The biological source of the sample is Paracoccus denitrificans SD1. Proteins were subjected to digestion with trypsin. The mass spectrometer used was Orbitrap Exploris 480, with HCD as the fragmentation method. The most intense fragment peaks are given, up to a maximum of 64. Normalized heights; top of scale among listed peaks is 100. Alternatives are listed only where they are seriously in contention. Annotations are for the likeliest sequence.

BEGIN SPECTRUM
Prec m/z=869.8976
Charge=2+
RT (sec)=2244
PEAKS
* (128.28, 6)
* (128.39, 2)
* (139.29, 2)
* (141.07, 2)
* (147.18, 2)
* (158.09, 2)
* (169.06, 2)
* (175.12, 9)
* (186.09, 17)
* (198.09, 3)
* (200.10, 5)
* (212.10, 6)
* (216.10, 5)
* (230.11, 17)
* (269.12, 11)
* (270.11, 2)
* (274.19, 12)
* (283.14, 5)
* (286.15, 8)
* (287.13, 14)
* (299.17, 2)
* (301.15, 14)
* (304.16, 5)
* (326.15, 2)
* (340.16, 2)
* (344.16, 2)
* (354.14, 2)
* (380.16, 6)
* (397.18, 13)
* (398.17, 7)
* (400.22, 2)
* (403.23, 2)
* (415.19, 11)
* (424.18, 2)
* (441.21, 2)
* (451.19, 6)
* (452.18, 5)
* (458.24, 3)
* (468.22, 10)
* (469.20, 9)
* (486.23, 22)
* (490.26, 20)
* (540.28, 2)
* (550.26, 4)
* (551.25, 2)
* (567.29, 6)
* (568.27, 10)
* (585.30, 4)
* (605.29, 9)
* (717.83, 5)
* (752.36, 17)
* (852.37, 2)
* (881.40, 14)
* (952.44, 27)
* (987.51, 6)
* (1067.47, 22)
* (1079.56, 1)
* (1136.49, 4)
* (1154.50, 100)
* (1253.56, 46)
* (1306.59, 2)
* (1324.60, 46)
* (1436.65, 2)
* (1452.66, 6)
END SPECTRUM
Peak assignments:
1154.50	y10
1253.56	y11
1324.60	y12
952.44	y8
1067.47	y9
486.23	b5
490.26	y4
230.11	TQ internal
186.09	b2
752.36	y6
301.15	TQA internal
881.40	y7
287.13	b3
397.18	b4-H2O
274.19	y2
269.12	b3-H2O
415.19	b4
468.22	b5-H2O
568.27	b6-NH3
605.29	y5
175.12	y1
469.20	b5-NH3
398.17	b4-NH3
1452.66	y13
212.10	TQ-H2O internal
567.29	b6-H2O
283.14	TQA-H2O internal
717.83	y13-H2O(2+)
216.10	NT internal
200.10	QA internal
585.30	b6
1136.49	y10-H2O
198.09	NT-H2O internal
158.09	a2
299.17	QAV internal
344.16	NTQ internal
326.15	NTQ-H2O internal
1306.59	y12-H2O
169.06	b2-NH3
400.22	TQAV internal
270.11	b3-NH3
403.23	y3
Match: ANTQAVSDAEFDSEVR (almost certain, 99%)
Modified residues: none
Formula: C71H111N21O30
Mass error: +0.0 ppm
Share of listed intensity explained: 88%
Cleavages seen: 14 of 15
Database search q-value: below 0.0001
Protein match: Thioredoxin (Pden_2793, A1B5T3)
Location: 2-17
Taxon: Paracoccus denitrificans
Stretches of unproven order: A1-N2